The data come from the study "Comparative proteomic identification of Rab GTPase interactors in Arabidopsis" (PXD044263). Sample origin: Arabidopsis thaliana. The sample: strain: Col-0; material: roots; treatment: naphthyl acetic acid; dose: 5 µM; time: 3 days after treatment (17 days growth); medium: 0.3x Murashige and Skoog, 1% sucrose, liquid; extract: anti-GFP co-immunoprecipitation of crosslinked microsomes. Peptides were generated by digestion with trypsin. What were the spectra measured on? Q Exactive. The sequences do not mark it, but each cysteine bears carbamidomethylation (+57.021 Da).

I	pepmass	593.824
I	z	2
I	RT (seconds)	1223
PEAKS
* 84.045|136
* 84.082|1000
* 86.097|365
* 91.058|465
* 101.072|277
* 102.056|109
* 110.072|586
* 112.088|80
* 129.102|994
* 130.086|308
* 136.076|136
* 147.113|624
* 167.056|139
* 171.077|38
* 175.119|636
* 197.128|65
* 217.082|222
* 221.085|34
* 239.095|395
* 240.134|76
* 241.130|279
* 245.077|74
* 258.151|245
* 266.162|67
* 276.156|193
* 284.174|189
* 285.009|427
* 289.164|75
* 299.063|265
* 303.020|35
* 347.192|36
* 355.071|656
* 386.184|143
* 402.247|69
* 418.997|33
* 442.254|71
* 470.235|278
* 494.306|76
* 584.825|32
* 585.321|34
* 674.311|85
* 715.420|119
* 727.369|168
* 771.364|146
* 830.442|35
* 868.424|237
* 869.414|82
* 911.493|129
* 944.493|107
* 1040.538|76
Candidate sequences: {"TRPDKELAEK": "confident"}
Elemental formula: C50H87N15O18
Theoretical neutral mass: 1185.6354 Da
Explained intensity: 43%
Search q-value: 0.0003
Measured neutral mass: 1185.633 Da
Order not fixed by the main ion series: T1-D4, K5-E6
Fragment assignments: 84.045 Imm-E-H2O, 84.082 Imm-K-NH3, 86.097 Imm-L/I, 102.056 Imm-E, 112.088 Imm-R-NH3, 129.102 y1-H2O+, 130.086 y1-NH3+, 147.113 y1+, 241.130 b2-NH3+, 276.156 y2+, 347.192 y3+, 470.235 b4+, 584.825 precursor-H2O++, 585.321 precursor-H2O++ 13C, 727.369 b6+, 911.493 b8+, 1040.538 b9+